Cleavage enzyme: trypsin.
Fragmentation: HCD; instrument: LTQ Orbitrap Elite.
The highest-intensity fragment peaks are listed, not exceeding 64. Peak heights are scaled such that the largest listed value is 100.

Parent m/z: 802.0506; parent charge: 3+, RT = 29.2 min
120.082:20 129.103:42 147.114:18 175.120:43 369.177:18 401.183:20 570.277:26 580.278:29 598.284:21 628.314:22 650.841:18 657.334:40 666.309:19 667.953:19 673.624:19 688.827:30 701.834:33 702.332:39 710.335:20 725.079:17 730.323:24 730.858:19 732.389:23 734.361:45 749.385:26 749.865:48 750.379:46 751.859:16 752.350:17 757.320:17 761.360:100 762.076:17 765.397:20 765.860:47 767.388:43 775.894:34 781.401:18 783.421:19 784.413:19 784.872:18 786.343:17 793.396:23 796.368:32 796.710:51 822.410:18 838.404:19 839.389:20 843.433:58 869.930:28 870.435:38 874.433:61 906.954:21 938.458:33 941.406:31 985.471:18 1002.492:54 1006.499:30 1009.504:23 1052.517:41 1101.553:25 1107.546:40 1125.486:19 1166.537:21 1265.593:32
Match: (-17.03)-QAFAQHGLTDNVHQIGSAQAGDR (very high)
Mods: cyclisation to pyroglutamate on the N-terminus | Cleavages seen: 11 of 22 | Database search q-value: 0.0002 | Precursor neutral mass: 2403.130 Da
Peak identities: 175.120 is y1; 761.360 is y8; 874.433 is y9; 1002.492 is y10; 570.277 is y11++; 734.361 is y14++; 784.872 is y15++; 869.930 is y17++; 938.458 is y18++; 401.183 is b4; 666.309 is b6; 1166.537 is b11; 1265.593 is b12; 701.834 is b13++; 765.860 is b14++; 822.410 is b15++; 985.471 is y10-NH3; 796.368 is precursor-NH3+++; 120.082 is imm. F; 702.332 is b13++ M+1; 870.435 is y17++ M+1